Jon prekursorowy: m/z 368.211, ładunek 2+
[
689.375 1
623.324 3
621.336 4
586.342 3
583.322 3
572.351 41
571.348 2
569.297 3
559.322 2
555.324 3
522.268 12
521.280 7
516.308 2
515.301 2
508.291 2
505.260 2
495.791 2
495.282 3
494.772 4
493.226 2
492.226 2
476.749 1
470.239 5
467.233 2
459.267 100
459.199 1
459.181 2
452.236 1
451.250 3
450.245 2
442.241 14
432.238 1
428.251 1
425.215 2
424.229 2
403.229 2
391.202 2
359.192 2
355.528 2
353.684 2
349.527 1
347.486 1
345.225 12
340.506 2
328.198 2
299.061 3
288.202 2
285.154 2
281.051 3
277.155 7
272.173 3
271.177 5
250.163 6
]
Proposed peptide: LYGGGLR
Assignment confidence: low
Matched peaks:
- y(5), 459.267
- y(5)-NH3, 442.241
- y(3), 345.225
- b(2), 277.155
- y(2)-NH3, 271.177
- b(4), 391.202
- internal GGGL, 285.154
- y(3)-NH3, 328.198
- y(2), 288.202

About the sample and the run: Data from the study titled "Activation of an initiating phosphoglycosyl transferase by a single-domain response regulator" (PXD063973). In terms of species, the sample is from Myxococcus xanthus DK 1622. Sample details: strain: DK1622 background; material: cells. Protease used: trypsin. Tandem mass spectra were obtained on Orbitrap Exploris 480 by means of HCD fragmentation.